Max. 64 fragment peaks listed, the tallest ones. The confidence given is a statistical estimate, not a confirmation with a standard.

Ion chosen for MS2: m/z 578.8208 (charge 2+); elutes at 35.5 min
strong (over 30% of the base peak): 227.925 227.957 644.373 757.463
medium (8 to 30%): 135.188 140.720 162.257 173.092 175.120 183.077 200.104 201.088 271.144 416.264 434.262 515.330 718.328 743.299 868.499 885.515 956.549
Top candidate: EAAQLEVQLR
Probability correct: 99%
Modified residues: none
Calculated monoisotopic mass: 1155.6248 Da
Intensity explained: 61%
Bond coverage: 7 of 9
Neutral mass: 1155.627 Da
Peak assignments: y1 = 175.120; y3 = 416.264; y4 = 515.330; y5 = 644.373; y6 = 757.463; y7 = 885.515; y8 = 956.549; b2 = 201.088; y7-NH3 = 868.499; y7-H2O^2 = 434.262; b2-H2O = 183.077; a2 = 173.092; internal-AQ = 200.104

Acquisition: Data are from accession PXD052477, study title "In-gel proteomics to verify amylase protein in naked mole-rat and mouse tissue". The study's record names Mus musculus and Heterocephalus glaber. The sample: extract: in-gel tryptic digest. The proteins underwent trypsin digestion. Acquisition details: instrument Orbitrap Exploris 480, fragmentation HCD.